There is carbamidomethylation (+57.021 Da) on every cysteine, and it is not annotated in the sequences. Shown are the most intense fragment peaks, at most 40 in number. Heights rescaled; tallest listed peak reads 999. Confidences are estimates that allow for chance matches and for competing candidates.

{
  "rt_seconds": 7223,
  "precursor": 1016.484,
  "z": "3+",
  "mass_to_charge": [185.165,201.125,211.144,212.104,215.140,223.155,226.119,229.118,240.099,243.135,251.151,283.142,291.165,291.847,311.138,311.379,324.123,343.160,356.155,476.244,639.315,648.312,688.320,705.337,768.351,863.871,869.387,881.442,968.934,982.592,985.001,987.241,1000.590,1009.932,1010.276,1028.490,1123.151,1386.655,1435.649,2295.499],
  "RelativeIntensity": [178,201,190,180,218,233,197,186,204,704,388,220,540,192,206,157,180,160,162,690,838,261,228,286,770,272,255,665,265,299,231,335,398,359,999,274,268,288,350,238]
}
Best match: HISYFGPEANDFGLLEQTFIEYGQSGK
Posterior probability: 90%
Modified residues: none
Chemical formula: C140H199N33O44
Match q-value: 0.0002
Precursor neutral mass: 3046.430 Da
Peak assignments: int. IS = 201.125; int. LE-CO = 215.140; a2+ = 223.155; int. LE = 243.135; b2+ = 251.151; int. YF-CO = 283.142; y3+ = 291.165; int. YF = 311.138; y5+ = 476.244; y6+ = 639.315; b5+ = 648.312; b6+ = 705.337; y7+ = 768.351; y8+ = 881.442; y9+ = 1028.490; y12+ = 1386.655; b13+ = 1435.649

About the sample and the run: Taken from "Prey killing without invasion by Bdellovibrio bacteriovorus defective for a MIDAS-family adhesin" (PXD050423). Sample conditions: organism: Escherichia coli prey with Bdellovibrio bacteriovorus predator; strain: B. bacteriovorus HD100 Δbd0875 on E. coli S17-1; material: empty bdelloplasts enriched by Percoll gradient; genotype: predator deletion of bd0875 (MIDAS adhesin). The peptides come from proteins digested with trypsin. The fragmentation method was HCD, and the measurements were made on Q Exactive.